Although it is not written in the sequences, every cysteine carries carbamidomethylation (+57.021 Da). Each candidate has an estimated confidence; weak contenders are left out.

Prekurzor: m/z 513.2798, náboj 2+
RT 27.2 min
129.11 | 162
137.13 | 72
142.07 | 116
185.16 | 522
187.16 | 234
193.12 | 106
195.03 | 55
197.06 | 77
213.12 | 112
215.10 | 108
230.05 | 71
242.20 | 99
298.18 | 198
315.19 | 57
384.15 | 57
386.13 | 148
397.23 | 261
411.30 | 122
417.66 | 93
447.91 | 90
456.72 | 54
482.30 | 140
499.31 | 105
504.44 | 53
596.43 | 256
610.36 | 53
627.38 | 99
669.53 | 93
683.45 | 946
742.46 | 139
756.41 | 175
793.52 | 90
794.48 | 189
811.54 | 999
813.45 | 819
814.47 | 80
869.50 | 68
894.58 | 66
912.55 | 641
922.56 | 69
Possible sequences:
#1 IVADQLCAK(+8.01), 98%
Mods: a heavy SILAC label on K9; Molecular formula: C37[13C]6H76N10[15N]2O14S; Monoisotopic mass: 1024.5467 Da; Mass error: -1.6 ppm; Share of listed intensity explained: 40%; Bond coverage: 6 of 8; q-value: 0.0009; From protein: IST1 homolog (IST1, P53990); Protein positions: 119-127; Precursor neutral mass: 1024.545 Da; Order not fixed by the main ion series: C7-K9
Assigned peaks: 813.45 = y7, 912.55 = y8, 185.16 = a2, 386.13 = y3, 482.30 = y4-NH3, 742.46 = y6, 213.12 = b2, 499.31 = y4, 627.38 = y5, 447.91 = y8-H2O^2, 814.47 = y7+i, 137.13 = y1-H2O, 894.58 = y8-H2O, 456.72 = y8^2, 504.44 = p-H2O^2, 610.36 = y5-NH3

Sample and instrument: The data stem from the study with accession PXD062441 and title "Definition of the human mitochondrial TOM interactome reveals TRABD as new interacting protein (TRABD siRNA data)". The sample originates from Homo sapiens. The sample: strain: HEK293 Flp-In T-REx; material: whole cell lysate; medium: SILAC DMEM high glucose with 10% dialyzed FBS; time: 72 h after siRNA transfection; silac mix: TRABD siRNA versus non-targeting siRNA. Proteolysis: trypsin. The instrument was Orbitrap Ascend, and the fragmentation method was HCD. Fragments were measured at unit resolution, so match them within 0.5 m/z.